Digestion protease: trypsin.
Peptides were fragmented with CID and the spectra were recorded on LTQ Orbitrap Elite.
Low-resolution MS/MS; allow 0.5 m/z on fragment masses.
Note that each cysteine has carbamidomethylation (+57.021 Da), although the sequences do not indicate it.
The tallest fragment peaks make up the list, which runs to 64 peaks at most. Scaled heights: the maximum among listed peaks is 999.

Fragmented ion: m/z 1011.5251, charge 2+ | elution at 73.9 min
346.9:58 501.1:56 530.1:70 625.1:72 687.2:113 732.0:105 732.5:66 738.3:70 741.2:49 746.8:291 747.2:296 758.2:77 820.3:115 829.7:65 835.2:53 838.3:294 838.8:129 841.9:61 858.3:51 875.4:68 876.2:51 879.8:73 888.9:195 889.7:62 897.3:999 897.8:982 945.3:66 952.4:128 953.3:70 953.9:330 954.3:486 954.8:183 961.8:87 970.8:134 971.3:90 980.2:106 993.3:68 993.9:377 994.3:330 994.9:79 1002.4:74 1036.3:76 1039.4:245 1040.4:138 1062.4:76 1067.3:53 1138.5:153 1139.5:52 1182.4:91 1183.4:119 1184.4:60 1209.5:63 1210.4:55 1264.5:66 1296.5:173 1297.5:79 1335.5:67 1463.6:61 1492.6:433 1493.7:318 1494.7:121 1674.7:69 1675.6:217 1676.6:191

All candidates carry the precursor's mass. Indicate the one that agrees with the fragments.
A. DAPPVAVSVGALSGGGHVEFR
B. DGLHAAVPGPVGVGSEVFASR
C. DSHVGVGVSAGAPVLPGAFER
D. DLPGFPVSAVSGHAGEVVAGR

Choice D (DLPGFPVSAVSGHAGEVVAGR). A count of matched b and y ions gives 6 for A, 1 for B, 5 for C and 16 for D.

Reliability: confident
Interpreted peaks: y5 = 501.1, y7 = 687.2, y8 = 758.2, y10 = 952.4, y11 = 1039.4, y12 = 1138.5, y13 = 1209.5, y14 = 1296.5, y16 = 1492.6, y16^2 = 747.2, y17^2 = 820.3, y19^2 = 897.3, y20^2 = 954.3, b5 = 530.1, b13 = 1264.5, b14 = 1335.5, y8-NH3 = 741.2, parent-H2O^2 = 1002.4, y10+i = 953.3, y11+i = 1040.4, y12+i = 1139.5, y13+i = 1210.4, y14+i = 1297.5, y16+i = 1493.7